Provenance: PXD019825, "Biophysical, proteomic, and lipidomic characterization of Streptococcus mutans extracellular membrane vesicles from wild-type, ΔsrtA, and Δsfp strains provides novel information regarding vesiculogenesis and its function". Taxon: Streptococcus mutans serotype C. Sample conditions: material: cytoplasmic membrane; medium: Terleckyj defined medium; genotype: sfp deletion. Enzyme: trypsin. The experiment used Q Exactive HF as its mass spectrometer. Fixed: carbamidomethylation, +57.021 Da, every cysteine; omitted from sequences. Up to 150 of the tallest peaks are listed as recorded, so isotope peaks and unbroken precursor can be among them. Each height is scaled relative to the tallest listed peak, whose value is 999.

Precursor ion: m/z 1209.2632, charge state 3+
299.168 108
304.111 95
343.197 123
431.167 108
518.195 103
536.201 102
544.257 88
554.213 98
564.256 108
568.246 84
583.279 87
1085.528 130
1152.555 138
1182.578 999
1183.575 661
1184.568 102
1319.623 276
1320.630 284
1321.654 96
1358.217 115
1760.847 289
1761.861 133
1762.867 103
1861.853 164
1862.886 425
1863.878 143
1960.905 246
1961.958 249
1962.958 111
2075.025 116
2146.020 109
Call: STDSYLNMNAILSAAIVTGAEAIHPGFGFLSENSK
Est. probability: 0.60
Not ruled out: another sequence or form [0.40]
Neutral mass: 3624.768 Da
Assignments: y11 at 1182.578, y11+i at 1183.575, y17 at 1760.847, y12+i at 1320.630, y12 at 1319.623, y17+i at 1761.861, y10 at 1085.528, internal LSAA at 343.197, internal NMNA at 431.167, y5 at 564.256, internal NAI at 299.168, y17+2i at 1762.867, b5-H2O at 536.201, y11+2i at 1184.568, b5 at 554.213, b3 at 304.111, y11-NH3(2+) at 583.279